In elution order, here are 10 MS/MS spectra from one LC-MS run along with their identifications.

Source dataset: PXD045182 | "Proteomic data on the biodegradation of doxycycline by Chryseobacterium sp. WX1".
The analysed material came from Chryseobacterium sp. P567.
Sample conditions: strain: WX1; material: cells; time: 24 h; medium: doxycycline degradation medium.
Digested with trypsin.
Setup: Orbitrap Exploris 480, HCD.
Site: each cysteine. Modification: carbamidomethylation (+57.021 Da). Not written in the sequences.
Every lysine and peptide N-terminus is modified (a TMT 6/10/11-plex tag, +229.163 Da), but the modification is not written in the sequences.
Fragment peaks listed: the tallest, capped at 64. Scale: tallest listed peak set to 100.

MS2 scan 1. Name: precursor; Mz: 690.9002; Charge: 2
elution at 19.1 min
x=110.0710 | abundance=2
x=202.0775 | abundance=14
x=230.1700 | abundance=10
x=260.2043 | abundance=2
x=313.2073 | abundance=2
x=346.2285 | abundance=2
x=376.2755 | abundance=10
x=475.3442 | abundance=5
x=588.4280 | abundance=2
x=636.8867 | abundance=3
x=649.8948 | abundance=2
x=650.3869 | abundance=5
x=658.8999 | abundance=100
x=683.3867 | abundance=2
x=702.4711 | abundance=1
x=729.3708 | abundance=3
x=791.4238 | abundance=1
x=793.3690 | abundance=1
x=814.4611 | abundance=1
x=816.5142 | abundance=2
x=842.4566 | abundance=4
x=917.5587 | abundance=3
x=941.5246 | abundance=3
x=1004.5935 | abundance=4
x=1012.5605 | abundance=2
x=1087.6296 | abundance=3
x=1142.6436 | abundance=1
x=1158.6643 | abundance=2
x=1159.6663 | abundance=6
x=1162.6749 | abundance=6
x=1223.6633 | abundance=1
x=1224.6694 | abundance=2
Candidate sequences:
1. M(+15.99)STNNIVK: fairly high, 90%
Chemical formula: C53[13C]8H107N13[15N]2O18S
Observed mass: 1379.786 Da
Ion assignments: 658.8999 is p-64^2+; 230.1700 is cleaved tag; 376.2755 is y1; 475.3442 is y2; 842.4566 is b6-64; 1004.5935 is y7; 941.5246 is b7-64; 917.5587 is y6; 729.3708 is b5-64; 816.5142 is y5; 588.4280 is y3; 702.4711 is y4; 793.3690 is b5

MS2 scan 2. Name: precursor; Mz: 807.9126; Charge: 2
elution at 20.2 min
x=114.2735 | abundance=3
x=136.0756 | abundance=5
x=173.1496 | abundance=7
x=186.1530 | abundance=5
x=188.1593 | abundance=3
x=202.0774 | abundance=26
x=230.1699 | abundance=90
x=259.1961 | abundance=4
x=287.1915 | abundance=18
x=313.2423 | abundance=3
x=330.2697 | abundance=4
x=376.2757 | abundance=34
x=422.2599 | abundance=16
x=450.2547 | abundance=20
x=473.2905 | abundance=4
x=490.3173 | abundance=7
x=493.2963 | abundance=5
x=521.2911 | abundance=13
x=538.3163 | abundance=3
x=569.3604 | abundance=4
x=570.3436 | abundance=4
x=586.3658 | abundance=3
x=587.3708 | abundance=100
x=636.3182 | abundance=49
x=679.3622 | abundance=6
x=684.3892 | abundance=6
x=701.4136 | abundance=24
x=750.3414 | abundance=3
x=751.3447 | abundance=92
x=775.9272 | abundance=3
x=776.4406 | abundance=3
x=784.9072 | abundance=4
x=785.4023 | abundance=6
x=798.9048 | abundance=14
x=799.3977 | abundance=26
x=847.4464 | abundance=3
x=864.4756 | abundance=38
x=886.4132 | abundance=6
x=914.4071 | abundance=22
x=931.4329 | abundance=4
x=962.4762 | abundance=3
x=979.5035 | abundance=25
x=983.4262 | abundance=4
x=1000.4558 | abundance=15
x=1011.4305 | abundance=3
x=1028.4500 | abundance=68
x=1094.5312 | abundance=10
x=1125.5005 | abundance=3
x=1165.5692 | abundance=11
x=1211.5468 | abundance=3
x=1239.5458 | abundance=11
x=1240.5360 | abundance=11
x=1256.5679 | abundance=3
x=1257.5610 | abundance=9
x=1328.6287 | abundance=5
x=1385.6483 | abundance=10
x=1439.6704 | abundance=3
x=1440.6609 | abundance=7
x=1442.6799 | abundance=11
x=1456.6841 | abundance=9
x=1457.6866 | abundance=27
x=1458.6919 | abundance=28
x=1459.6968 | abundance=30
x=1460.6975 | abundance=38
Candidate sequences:
1. GYADDYNPNK: high, 99%
Chemical formula: C66[13C]8H109N15[15N]2O23
Observed mass: 1613.811 Da
Ion assignments: 587.3708 is y3; 751.3447 is b5; 230.1699 is cleaved tag; 1028.4500 is b7; 636.3182 is b4; 864.4756 is y5; 376.2757 is y1; 799.3977 is p-17^2+; 979.5035 is y6; 701.4136 is y4; 914.4071 is b6; 450.2547 is b2; 287.1915 is b1; 422.2599 is a2; 1000.4558 is a7; 798.9048 is p-18^2+; 521.2911 is b3; 1165.5692 is y8; 1239.5458 is b9; 1094.5312 is y7; 490.3173 is y2; 684.3892 is y4-17; 886.4132 is a6; 1328.6287 is y9; 493.2963 is a3; 136.0756 is immonium Y; 259.1961 is a1; 569.3604 is y3-18; 473.2905 is y2-17; 570.3436 is y3-17; 1011.4305 is b7-17; 1125.5005 is b8; 847.4464 is y5-17; 962.4762 is y6-17; 1211.5468 is a9

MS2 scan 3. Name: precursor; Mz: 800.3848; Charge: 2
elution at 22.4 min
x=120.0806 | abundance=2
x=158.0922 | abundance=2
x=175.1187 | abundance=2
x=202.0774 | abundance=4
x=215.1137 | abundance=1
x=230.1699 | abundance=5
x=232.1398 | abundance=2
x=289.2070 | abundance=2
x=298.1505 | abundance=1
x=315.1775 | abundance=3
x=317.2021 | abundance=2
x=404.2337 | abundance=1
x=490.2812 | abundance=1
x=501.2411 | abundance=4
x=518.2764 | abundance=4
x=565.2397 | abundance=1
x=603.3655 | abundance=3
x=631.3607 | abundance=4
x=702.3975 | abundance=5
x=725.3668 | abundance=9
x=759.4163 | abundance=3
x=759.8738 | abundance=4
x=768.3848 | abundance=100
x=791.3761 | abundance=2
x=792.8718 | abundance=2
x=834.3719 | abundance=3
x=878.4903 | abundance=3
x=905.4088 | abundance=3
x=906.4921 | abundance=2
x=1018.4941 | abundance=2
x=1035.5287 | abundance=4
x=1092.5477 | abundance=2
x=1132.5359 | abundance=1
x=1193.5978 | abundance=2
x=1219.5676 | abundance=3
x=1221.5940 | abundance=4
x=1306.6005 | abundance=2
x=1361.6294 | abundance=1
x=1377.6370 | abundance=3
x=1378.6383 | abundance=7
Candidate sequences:
1. SSNLAGFEGEM(+15.99)GR: high, 99%
Chemical formula: C63[13C]4H107N18[15N]O24S
Observed mass: 1598.755 Da
Ion assignments: 768.3848 is p-64^2+; 230.1699 is cleaved tag; 702.3975 is b5; 518.2764 is b3; 1035.5287 is b8; 631.3607 is b4; 501.2411 is y5-64; 1221.5940 is b10; 759.4163 is b6; 905.4088 is y9-64; 315.1775 is y3-64; 878.4903 is a7; 603.3655 is a4; 1219.5676 is y12-64; 834.3719 is y8-64; 906.4921 is b7; 1193.5978 is a10; 317.2021 is b1; 175.1187 is y1; 791.3761 is p-18^2+; 120.0806 is immonium F; 232.1398 is y2; 1092.5477 is b9; 289.2070 is a1; 1018.4941 is b8-17; 158.0922 is y1-17; 1132.5359 is y11-64; 404.2337 is b2; 565.2397 is y5; 215.1137 is y2-17; 490.2812 is a3

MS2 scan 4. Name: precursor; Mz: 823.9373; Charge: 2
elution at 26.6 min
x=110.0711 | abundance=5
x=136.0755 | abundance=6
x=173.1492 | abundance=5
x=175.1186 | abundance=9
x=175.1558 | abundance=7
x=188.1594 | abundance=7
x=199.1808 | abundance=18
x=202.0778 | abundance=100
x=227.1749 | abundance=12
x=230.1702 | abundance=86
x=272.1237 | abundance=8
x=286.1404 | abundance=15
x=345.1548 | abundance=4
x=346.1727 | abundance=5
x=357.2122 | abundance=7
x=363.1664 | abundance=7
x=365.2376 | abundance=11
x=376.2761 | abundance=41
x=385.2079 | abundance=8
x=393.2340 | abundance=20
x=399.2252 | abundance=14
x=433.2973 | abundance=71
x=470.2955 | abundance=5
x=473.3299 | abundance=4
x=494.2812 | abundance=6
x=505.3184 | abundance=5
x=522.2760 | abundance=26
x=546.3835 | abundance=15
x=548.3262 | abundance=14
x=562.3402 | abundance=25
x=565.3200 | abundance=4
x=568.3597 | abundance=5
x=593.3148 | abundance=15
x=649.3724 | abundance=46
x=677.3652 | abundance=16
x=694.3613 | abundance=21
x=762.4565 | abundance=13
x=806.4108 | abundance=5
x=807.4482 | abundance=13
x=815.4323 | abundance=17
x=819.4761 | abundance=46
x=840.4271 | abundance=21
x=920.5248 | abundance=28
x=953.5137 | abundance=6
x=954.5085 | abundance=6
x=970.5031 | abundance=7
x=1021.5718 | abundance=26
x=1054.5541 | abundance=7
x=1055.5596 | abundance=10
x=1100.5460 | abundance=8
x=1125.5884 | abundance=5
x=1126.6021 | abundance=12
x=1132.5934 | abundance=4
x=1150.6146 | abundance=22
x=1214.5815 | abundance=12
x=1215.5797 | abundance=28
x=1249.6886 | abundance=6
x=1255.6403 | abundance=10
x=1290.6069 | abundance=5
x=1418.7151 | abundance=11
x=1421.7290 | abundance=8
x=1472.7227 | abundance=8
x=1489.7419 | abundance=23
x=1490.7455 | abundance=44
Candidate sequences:
1. YEATIYEDGK: high, 99%
Chemical formula: C69[13C]8H117N13[15N]2O24
Observed mass: 1645.860 Da
Ion assignments: 230.1702 is cleaved tag; 433.2973 is y2; 376.2761 is y1; 522.2760 is b2; 840.4271 is y5; 694.3613 is b4; 393.2340 is b1; 815.4323 is p-17^2+; 677.3652 is y4; 593.3148 is b3; 548.3262 is y3; 807.4482 is b5; 1214.5815 is b8; 365.2376 is a1; 1054.5541 is y7; 970.5031 is b6; 954.5085 is y6 M+1; 136.0755 is immonium Y; 953.5137 is y6; 494.2812 is a2; 1125.5884 is y8; 565.3200 is a3

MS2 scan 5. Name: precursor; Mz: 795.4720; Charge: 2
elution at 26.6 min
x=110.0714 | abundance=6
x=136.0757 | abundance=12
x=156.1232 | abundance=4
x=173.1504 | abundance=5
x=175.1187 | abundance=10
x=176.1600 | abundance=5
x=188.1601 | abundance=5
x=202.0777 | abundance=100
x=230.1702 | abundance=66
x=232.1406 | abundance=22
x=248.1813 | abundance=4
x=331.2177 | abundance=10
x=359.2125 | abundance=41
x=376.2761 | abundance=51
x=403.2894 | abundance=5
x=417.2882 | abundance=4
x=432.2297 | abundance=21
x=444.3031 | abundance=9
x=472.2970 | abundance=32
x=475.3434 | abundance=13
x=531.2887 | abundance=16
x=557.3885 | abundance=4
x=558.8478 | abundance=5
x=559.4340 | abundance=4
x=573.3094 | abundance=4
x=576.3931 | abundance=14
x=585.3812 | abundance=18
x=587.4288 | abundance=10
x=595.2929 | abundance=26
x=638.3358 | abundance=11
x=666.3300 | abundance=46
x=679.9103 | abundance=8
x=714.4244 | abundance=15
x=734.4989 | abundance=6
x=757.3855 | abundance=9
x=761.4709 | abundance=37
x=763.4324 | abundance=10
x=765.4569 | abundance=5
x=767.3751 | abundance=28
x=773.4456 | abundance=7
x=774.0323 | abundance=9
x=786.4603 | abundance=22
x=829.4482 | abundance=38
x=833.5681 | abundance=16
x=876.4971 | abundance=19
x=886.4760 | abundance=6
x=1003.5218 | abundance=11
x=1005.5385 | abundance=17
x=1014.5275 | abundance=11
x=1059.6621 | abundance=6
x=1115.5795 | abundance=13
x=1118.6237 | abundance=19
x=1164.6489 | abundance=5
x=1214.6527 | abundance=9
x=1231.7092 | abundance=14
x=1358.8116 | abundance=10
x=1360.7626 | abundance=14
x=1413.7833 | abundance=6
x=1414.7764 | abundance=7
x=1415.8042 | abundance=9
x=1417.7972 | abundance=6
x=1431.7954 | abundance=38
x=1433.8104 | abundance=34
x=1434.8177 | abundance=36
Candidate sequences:
1. KFVPEGIEGR: high, 99%
Chemical formula: C67[13C]8H122N16[15N]2O19
Observed mass: 1588.929 Da
Ion assignments: 230.1702 is cleaved tag; 232.1406 is y2; 833.5681 is b3; 531.2887 is y5; 1003.5218 is y9; 1358.8116 is b8; 587.4288 is b1; 175.1187 is y1; 757.3855 is y7; 679.9103 is b8^2+; 734.4989 is b2; 1059.6621 is b5; 558.8478 is b6^2+; 559.4340 is a1

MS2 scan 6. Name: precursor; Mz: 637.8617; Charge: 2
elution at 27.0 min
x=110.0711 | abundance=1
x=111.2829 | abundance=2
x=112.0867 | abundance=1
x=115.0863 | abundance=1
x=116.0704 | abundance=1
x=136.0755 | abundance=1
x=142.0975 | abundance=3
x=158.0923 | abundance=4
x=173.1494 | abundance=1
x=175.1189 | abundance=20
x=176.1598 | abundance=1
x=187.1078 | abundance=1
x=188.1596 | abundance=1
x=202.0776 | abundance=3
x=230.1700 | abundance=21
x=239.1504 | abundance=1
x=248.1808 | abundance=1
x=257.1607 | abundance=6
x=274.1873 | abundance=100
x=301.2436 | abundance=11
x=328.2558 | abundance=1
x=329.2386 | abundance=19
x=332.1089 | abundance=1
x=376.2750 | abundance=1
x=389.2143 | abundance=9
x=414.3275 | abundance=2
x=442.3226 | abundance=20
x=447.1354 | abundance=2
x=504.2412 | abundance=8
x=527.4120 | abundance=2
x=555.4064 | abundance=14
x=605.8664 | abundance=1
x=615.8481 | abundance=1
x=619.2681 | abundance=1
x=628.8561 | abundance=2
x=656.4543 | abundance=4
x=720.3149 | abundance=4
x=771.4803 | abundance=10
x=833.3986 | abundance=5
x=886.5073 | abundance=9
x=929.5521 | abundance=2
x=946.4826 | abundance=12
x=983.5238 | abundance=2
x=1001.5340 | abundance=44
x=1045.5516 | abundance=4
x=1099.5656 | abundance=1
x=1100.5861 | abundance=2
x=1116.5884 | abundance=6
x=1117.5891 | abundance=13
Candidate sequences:
1. VLITDDDVR: high, 99%
Chemical formula: C52[13C]4H96N13[15N]O19
Observed mass: 1273.709 Da
Ion assignments: 274.1873 is y2; 1001.5340 is b7; 230.1700 is cleaved tag; 442.3226 is b2; 175.1189 is y1; 329.2386 is b1; 555.4064 is b3; 946.4826 is y8; 301.2436 is a1; 771.4803 is b5; 886.5073 is b6; 389.2143 is y3; 504.2412 is y4; 257.1607 is y2-17; 833.3986 is y7; 656.4543 is b4; 158.0923 is y1-17; 720.3149 is y6; 447.1354 is int TDDD; 628.8561 is p-18^2+; 414.3275 is a2; 527.4120 is a3; 983.5238 is b7-18; 332.1089 is int TDD; 112.0867 is immonium R-17; 619.2681 is y5

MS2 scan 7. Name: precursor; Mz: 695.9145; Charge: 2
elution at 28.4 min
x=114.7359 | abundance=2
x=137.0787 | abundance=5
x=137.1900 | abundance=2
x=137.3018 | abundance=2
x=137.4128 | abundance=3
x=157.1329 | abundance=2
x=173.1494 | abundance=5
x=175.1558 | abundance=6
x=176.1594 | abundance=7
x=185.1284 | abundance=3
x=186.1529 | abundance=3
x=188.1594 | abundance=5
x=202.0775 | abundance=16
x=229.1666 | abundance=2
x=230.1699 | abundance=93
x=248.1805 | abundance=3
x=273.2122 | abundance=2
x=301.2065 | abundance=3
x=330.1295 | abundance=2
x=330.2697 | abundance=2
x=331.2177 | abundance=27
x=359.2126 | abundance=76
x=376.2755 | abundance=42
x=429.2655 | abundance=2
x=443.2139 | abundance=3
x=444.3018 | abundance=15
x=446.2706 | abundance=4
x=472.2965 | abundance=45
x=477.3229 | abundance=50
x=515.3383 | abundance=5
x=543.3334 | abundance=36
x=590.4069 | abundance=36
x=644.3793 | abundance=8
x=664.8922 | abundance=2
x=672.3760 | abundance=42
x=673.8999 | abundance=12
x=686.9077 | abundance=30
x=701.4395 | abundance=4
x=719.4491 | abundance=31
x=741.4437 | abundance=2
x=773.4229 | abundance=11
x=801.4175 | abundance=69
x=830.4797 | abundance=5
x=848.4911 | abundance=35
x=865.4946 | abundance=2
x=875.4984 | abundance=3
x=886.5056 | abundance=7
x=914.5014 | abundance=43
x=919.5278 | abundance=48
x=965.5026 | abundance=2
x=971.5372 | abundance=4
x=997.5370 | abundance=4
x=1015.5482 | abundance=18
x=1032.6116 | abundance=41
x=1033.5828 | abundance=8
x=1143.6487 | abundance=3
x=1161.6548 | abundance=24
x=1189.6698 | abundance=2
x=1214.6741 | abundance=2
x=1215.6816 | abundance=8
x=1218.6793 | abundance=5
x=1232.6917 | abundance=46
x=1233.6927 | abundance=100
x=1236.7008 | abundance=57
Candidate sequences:
1. ELAEEITK: high, 99%
Chemical formula: C56[13C]8H109N11[15N]2O20
Observed mass: 1389.814 Da
Ion assignments: 230.1699 is cleaved tag; 359.2126 is b1; 801.4175 is b5; 477.3229 is y2; 919.5278 is y6; 472.2965 is b2; 914.5014 is b6; 376.2755 is y1; 672.3760 is b4; 1032.6116 is y7; 590.4069 is y3; 543.3334 is b3; 848.4911 is y5; 719.4491 is y4; 686.9077 is p-18^2+; 331.2177 is a1; 1015.5482 is b7; 444.3018 is a2; 773.4229 is a5; 644.3793 is a4; 886.5056 is a6; 830.4797 is y5-18; 515.3383 is a3; 997.5370 is b7-18; 701.4395 is y4-18; 443.2139 is int LAEE; 185.1284 is int LA; 330.1295 is int AEE; 157.1329 is int LA-28

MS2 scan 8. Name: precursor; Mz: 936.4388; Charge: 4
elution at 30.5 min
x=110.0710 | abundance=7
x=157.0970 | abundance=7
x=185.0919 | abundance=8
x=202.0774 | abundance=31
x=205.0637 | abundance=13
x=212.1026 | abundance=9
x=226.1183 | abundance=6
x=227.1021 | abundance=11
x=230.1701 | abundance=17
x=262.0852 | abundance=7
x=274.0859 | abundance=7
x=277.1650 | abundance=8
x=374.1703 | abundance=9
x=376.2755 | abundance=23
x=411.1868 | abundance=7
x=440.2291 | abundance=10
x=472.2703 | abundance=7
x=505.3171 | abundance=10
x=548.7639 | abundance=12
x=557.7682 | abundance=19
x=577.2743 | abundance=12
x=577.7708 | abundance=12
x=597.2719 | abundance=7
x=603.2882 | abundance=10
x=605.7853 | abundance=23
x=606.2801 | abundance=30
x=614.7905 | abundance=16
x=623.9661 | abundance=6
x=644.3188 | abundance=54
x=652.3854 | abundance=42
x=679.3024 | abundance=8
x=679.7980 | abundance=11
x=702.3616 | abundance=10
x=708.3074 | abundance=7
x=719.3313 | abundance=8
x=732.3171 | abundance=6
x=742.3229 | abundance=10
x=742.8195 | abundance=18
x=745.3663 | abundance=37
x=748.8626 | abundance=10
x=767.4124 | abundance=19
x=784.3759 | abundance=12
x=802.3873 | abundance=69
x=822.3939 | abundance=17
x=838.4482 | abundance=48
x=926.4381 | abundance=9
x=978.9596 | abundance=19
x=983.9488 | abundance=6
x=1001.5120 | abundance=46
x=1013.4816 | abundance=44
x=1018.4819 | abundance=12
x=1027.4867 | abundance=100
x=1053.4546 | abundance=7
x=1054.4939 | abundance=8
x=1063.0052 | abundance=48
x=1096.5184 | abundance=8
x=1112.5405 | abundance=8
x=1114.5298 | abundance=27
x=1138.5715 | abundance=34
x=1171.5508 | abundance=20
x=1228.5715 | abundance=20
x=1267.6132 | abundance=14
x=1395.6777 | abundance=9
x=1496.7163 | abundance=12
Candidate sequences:
1. AGNGDTGPNTGGM(+15.99)GSVAPSPEFTQEHYADFEK: high, 99%
Chemical formula: C155[13C]8H242N40[15N]2O57S
Observed mass: 3741.726 Da
Ion assignments: 1027.4867 is y15^2+; 802.3873 is b7; 644.3188 is b5; 1063.0052 is y16^2+; 838.4482 is y5; 1001.5120 is y6; 1013.4816 is b9; 652.3854 is y3; 745.3663 is b6; 1138.5715 is y7; 1114.5298 is b10; 376.2755 is y1; 1171.5508 is b11; 1228.5715 is b12; 978.9596 is y14^2+; 767.4124 is y4; 822.3939 is y11^2+; 230.1701 is cleaved tag; 1267.6132 is y8; 205.0637 is int GM(+15.99); 784.3759 is b7-18; 1018.4819 is y15-18^2+; 1496.7163 is y10; 227.1021 is int PE; 505.3171 is y2; 748.8626 is y10^2+; 212.1026 is int PN; 374.1703 is int PEF; 1395.6777 is y9; 926.4381 is y13-18^2+; 1054.4939 is y16-17^2+; 1112.5405 is y17^2+; 185.0919 is int PS; 1096.5184 is b10-18; 262.0852 is int GGM(+15.99); 411.1868 is int PSPE; 472.2703 is b3; 157.0970 is int PS-28; 110.0710 is immonium H; 623.9661 is y13^3+; 732.3171 is int PEFTQE

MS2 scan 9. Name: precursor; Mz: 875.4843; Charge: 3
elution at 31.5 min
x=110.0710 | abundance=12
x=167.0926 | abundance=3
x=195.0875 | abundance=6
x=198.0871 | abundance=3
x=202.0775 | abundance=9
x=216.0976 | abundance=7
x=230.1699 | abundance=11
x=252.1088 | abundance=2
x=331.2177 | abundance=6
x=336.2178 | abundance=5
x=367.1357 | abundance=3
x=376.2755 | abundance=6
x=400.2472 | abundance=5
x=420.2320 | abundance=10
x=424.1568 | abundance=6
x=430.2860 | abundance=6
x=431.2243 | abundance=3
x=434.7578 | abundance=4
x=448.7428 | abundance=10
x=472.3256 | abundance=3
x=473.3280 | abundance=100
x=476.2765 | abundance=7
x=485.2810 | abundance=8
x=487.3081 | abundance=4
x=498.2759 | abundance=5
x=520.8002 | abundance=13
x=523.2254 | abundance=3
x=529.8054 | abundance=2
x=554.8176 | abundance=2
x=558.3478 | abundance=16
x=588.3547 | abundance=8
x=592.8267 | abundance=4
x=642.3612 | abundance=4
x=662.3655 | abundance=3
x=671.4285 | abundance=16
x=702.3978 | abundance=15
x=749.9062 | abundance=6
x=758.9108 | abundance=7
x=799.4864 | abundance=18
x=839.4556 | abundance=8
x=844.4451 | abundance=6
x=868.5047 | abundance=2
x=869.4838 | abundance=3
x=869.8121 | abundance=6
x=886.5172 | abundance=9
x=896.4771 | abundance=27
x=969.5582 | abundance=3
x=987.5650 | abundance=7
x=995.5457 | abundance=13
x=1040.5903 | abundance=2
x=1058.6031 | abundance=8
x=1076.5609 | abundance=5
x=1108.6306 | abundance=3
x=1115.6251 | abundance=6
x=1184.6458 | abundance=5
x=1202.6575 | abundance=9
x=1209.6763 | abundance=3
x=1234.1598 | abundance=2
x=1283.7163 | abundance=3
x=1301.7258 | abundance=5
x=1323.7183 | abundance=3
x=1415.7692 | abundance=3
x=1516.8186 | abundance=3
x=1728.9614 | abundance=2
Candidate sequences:
1. TVGALQSTAGSVNTLVGHNDPK: high, 99%
Chemical formula: C107[13C]8H192N30[15N]2O37
Observed mass: 2623.431 Da
Ion assignments: 473.3280 is y2; 896.4771 is y6; 799.4864 is b6; 671.4285 is b5; 558.3478 is b4; 702.3978 is y4; 995.5457 is y7; 110.0710 is immonium H; 230.1699 is cleaved tag; 420.2320 is y5^2+; 448.7428 is y6^2+; 886.5172 is b7; 1202.6575 is b11; 1058.6031 is b9; 839.4556 is y5; 588.3547 is y3; 216.0976 is int QS; 987.5650 is b8; 1115.6251 is b10; 331.2177 is b1; 195.0875 is int GH; 424.1568 is int GHND; 869.8121 is p-17^3+; 430.2860 is b2; 376.2755 is y1; 1076.5609 is b20^2+; 1301.7258 is b12; 1184.6458 is b11-18; 498.2759 is y7^2+; 487.3081 is b3; 1323.7183 is y10; 1108.6306 is y8; 198.0871 is int QS-18; 969.5582 is b8-18; 1415.7692 is b13; 1283.7163 is b12-18; 1209.6763 is y9; 367.1357 is int HND; 167.0926 is int GH-28; 869.4838 is p-18^3+; 1516.8186 is b14; 662.3655 is y10^2+; 554.8176 is y8^2+; 252.1088 is int HN; 1040.5903 is b9-18; 1728.9614 is b16; 868.5047 is b7-18

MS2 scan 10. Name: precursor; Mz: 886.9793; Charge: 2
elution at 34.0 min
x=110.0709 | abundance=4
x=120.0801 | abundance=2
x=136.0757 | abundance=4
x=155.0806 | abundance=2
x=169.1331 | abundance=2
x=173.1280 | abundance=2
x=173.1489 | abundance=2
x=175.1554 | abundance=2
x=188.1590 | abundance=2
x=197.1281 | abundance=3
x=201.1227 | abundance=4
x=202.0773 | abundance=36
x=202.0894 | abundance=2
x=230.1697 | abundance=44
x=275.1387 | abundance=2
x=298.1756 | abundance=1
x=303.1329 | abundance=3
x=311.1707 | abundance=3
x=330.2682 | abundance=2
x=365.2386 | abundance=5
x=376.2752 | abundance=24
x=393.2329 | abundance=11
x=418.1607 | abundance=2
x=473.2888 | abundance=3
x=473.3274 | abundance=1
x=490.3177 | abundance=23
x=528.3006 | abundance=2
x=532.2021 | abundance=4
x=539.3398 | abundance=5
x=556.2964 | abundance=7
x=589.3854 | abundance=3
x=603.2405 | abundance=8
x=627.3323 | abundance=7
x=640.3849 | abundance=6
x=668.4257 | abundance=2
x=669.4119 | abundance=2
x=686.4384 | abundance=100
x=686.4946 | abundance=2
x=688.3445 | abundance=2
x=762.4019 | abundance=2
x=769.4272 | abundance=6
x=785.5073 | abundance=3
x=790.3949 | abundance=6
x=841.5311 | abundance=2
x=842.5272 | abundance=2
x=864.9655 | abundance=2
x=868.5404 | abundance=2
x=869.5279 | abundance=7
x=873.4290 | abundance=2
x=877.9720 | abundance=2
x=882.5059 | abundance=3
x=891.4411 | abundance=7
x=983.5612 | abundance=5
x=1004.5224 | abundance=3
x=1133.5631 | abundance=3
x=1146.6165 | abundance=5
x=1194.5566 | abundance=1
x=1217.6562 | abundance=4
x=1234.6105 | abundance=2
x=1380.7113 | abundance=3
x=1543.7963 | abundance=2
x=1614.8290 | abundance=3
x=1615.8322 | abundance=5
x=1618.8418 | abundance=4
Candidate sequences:
1. YYAYTIETYK: high, 99%
Chemical formula: C80[13C]8H127N13[15N]2O23
Observed mass: 1771.944 Da
Ion assignments: 230.1697 is cleaved tag; 376.2752 is y1; 393.2329 is b1; 556.2964 is b2; 627.3323 is b3; 891.4411 is b5; 790.3949 is b4; 640.3849 is y3; 769.4272 is y4; 983.5612 is y6; 365.2386 is a1; 1146.6165 is y7; 539.3398 is y2; 1217.6562 is y8; 136.0757 is immonium Y; 1380.7113 is y9; 1133.5631 is b7; 882.5059 is y5; 1004.5224 is b6; 1234.6105 is b8; 528.3006 is a2; 877.9720 is p-18^2+; 762.4019 is a4; 873.4290 is b5-18